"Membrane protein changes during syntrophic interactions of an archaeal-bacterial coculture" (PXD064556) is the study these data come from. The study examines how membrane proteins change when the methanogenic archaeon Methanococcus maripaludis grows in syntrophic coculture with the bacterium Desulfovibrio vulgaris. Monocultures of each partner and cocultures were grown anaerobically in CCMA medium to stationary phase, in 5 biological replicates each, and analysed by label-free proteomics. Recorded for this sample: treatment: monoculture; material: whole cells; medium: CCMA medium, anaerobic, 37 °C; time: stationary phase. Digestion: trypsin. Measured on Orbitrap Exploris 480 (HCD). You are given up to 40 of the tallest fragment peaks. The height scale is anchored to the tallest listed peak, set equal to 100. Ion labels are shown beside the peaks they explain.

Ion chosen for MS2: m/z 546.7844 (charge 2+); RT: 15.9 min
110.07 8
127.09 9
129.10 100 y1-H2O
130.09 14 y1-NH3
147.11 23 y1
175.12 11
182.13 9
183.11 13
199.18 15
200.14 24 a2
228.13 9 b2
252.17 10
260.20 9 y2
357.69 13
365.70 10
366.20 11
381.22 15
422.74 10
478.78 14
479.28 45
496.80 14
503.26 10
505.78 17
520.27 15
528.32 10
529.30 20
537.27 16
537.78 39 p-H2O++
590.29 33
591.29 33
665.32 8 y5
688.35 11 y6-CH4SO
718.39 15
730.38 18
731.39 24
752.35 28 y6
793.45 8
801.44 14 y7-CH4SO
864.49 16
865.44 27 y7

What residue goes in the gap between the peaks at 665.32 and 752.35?
The separation is 87.03, consistent with serine (S) at residue mass 87.03.

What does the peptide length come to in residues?
9 residues in total.

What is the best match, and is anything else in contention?
QVLSEEM[Oxidation]IK, probability 0.99

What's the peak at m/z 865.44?
m/z 865.44 is assigned as y7, that is, the last 7 residues (LSEEMIK), charge 1+.